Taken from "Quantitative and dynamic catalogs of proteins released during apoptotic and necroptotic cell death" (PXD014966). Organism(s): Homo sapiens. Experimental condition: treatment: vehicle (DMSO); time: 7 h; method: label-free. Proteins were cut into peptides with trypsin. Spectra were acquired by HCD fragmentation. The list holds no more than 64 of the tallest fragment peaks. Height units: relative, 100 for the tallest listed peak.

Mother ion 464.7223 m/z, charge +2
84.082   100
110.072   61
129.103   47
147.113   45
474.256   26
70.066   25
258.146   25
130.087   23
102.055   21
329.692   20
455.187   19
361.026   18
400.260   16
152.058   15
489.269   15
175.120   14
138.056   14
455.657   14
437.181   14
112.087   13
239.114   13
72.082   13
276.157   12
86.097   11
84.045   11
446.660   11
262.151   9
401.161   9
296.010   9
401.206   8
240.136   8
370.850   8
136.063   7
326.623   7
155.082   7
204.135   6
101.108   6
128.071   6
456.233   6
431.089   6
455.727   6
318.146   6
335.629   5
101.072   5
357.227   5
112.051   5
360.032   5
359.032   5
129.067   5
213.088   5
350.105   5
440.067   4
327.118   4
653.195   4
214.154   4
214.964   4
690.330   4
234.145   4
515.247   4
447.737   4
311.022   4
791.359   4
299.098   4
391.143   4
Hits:
  HTTDPTEK: probable
Modifications: none | Formula: C38H61N11O16 | Cleavages seen: 4 of 7 | Protein match: Guanine nucleotide exchange factor VAV3 (VAV3, Q9UKW4) | Observed mass: 927.430 Da
Explained peaks:
imm. P 70.066
imm. E-H2O 84.045
imm. K-NH3 84.082
imm. K 101.108
imm. E 102.055
imm. H 110.072
y_1-H2O 129.103
y_1-NH3 130.087
y_1 147.113
b_2 239.114
y_2-H2O 258.146
y_2 276.157
b_6-H2O++ 318.146
b_4-H2O 437.181
b_4 455.187
y_4 474.256
y_6 690.330